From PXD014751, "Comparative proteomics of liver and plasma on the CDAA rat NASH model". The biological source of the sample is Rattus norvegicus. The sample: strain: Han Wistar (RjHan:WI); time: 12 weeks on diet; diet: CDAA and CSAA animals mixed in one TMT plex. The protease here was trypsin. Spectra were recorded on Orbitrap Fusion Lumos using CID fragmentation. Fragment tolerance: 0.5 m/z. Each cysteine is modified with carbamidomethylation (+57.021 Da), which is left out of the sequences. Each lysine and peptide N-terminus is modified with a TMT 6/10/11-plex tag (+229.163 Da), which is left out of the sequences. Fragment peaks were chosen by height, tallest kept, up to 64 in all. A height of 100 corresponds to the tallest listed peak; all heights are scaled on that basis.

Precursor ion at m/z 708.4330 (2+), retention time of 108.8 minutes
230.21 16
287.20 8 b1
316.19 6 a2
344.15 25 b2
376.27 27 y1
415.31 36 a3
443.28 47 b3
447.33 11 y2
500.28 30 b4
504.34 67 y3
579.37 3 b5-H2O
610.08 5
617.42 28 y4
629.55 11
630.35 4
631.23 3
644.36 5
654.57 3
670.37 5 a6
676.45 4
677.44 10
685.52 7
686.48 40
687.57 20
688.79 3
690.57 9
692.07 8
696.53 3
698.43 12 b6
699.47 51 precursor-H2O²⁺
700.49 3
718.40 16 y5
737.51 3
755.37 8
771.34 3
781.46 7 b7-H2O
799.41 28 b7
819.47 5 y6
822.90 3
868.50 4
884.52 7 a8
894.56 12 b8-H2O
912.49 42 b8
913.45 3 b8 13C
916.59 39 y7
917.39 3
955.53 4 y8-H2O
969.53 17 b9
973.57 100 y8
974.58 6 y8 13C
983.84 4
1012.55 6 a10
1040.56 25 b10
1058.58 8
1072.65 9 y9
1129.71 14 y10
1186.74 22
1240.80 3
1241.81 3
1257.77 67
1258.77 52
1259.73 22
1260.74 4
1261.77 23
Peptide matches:
* GGVGPTTIGAK (99%)
Mods: only the fixed ones
Chemical formula: C57[13C]8H112N14[15N]2O18
Precursor mass error: -2.5 ppm
Backbone bonds with an ion: 10 of 10
Source protein: Aldehyde oxidase 1 (Aox1, Q9Z0U5)
Protein positions: 463-473
Protein's organism: Rattus norvegicus
Termini: one end was not made by the enzyme
Order not shown by the fragments: none